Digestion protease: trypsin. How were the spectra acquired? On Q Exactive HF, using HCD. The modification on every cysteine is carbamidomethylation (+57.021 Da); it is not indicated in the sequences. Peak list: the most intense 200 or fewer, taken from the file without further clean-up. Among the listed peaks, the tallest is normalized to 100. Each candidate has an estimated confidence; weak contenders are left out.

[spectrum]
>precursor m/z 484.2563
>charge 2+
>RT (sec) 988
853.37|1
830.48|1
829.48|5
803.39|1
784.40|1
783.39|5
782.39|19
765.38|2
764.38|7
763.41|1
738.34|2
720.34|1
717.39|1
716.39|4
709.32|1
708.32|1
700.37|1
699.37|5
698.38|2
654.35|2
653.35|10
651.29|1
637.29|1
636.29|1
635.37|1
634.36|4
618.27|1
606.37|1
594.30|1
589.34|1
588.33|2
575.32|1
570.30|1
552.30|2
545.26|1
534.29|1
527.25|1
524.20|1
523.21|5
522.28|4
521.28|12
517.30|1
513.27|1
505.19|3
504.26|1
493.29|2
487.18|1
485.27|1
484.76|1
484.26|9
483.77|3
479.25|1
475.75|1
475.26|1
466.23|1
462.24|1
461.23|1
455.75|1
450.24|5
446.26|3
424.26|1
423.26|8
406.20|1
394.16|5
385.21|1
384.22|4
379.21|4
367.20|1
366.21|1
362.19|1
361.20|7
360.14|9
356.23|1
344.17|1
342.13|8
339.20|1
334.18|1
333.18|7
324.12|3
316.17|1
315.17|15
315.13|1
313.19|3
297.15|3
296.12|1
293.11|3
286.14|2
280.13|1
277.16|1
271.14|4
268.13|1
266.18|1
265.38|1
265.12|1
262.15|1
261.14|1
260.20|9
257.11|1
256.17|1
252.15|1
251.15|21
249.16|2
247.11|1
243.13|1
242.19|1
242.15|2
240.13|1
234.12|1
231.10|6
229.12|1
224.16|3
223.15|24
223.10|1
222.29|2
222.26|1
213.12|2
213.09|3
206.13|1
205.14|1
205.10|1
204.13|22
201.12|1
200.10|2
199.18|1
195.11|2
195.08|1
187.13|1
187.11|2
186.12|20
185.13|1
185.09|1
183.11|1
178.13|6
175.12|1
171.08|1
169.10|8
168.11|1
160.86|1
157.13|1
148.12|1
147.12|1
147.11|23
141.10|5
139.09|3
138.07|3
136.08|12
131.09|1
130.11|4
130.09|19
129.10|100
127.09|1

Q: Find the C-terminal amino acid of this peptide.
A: Lysine [K].

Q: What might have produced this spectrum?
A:
1) GKETEYLK - 99%

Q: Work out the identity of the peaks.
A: y1-H2O at 129.10, y1 at 147.11, b2 at 186.12, y1-NH3 at 130.09, y6 at 782.39, b3 at 315.17, immonium Y at 136.08, y5 at 653.35, y2 at 260.20, internal ETE at 360.14, internal ETE-H2O at 342.13, y3 at 423.26, b2-NH3 at 169.10, y6-H2O at 764.38, internal TEY at 394.16, internal ETEY at 523.21, y6 13C at 783.39, y1-H2O 13C at 130.11, b3-H2O at 297.15, y4 at 552.30, y5 13C at 654.35, y6-H2O 13C at 765.38, b2 13C at 187.13, b5-H2O at 527.25, y6 13C2 at 784.40, y7++ at 455.75, b3 13C at 316.17, b6 at 708.32, b5 at 545.26, y3 13C at 424.26, y2-H2O at 242.19, y1-NH3 13C at 131.09, y4-H2O at 534.29, internal ETEY 13C at 524.20, internal EYL at 406.20, b2-H2O at 168.11, b7-H2O at 803.39, precursor-NH3++ at 475.75, y1 13C at 148.12

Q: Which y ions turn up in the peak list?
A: y1, y2, y3, y4, y5, y6 and y7.

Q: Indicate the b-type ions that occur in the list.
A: b2, b3, b5 and b6.

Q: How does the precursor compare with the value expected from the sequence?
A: Calc. m/z 484.2584, error -4.3 ppm.